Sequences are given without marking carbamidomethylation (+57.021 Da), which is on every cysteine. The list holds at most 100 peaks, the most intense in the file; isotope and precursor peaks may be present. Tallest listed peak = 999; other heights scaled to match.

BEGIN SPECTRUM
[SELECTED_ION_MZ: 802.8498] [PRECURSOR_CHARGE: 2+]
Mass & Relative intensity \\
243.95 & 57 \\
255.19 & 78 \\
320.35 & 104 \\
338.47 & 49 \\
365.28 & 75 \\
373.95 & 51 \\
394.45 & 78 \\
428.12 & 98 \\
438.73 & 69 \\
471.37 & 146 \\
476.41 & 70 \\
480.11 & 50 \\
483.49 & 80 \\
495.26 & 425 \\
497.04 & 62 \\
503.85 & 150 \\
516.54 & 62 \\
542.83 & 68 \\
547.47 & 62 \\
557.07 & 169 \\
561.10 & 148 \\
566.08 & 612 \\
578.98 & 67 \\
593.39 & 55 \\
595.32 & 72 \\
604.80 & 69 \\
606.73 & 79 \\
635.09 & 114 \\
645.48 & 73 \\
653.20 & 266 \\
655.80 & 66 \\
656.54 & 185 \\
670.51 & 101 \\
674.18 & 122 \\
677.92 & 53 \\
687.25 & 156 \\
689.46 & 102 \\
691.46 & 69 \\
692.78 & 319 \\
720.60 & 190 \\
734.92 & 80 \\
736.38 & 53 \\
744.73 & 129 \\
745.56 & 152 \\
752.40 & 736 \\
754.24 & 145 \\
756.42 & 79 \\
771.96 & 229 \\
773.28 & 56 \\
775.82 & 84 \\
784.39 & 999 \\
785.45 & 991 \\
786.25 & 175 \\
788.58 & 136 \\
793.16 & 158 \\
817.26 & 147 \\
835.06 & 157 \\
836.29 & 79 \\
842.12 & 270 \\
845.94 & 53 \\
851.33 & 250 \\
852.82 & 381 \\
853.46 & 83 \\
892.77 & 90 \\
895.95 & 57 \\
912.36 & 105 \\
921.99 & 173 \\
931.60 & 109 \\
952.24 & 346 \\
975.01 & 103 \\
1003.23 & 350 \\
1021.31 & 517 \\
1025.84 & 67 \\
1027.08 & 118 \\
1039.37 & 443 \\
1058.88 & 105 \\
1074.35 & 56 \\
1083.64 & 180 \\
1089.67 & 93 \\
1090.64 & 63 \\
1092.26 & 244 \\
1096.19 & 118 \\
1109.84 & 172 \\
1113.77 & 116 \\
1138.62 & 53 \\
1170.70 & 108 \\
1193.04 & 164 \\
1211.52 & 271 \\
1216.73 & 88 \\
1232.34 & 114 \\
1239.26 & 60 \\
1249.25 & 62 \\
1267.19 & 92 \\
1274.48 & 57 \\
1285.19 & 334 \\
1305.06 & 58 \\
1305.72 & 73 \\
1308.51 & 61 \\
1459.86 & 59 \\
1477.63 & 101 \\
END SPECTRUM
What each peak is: 752.40 = y7, 566.08 = b5 or y5, 1021.31 = b10-H2O, 1039.37 = y10, 495.26 = y4, 952.24 = y9, 1285.19 = y12, 692.78 = y13(2+), 1211.52 = b12, 653.20 = b6, 851.33 = y8, 1092.26 = b11-H2O, 754.24 = b7, 635.09 = b6-H2O, 853.46 = b8, 736.38 = b7-H2O
Call: GYVDMSTVDAATSCK (prob. 0.99)
Chemical formula: C65H105N17O26S2; Theoretical neutral mass: 1603.6858 Da; Mass error: -0.5 ppm; Cleavages seen: 8 of 14; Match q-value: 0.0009; Organism: Oryza sativa; Order not shown by the fragments: G1-Y2, D4-M5, D9-A11, S13-K15

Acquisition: Sample from Oryza sativa. Shotgun proteogenomics of undifferentiated cultured rice cells to build a proteome database that maps peptides to the rice genome and finds novel gene features. Tryptic digests were analysed unfractionated or after strong cation exchange or isoelectric focusing fractionation. Sample conditions: material: undifferentiated cultured cells; extract: tryptic digest; fraction: SCX fraction 2. The enzyme used for digestion was trypsin. Instrument | LTQ Orbitrap. Fragment masses are of low resolution, good to about 0.5 m/z.